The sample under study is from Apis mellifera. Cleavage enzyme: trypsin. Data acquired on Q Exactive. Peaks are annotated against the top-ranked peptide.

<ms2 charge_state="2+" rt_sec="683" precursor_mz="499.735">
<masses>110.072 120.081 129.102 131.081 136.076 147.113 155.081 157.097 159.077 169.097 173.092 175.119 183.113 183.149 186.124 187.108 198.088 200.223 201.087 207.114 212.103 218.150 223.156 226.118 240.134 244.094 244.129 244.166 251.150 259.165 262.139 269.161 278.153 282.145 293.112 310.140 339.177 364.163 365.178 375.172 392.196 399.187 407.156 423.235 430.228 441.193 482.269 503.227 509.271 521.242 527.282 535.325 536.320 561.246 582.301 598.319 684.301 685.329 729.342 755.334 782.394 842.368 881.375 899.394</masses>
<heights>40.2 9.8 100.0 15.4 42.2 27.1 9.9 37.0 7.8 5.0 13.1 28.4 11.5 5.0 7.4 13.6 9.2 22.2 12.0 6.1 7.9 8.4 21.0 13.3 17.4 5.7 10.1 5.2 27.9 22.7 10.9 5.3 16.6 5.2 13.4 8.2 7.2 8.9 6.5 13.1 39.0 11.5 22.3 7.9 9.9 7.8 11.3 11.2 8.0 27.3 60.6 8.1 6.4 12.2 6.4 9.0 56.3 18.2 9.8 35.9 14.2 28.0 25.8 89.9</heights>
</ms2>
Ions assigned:
ion	m/z
a2	129.102
y8	899.394
y5	684.301
imm. Y	136.076
y3	392.196
b2	157.097
y6	755.334
y7	842.368
y4	521.242
y1	147.113
y8-H2O	881.375
YEN internal	407.156
y2	278.153
SA-CO internal	131.081
YE internal	293.112
b3-H2O	226.118
y3-NH3	375.172
y4-H2O	503.227
b3	244.129
y8-H2O++	441.193
SA internal	159.077
EN internal	244.094
First choice: VGSAYENMK [99%]
Modifications: none | Chemical formula: C42H67N11O15S | Theoretical neutral mass: 997.4539 Da | Bond coverage: 8 of 8 | Observed mass: 997.455 Da | Residues whose order the peaks leave open: none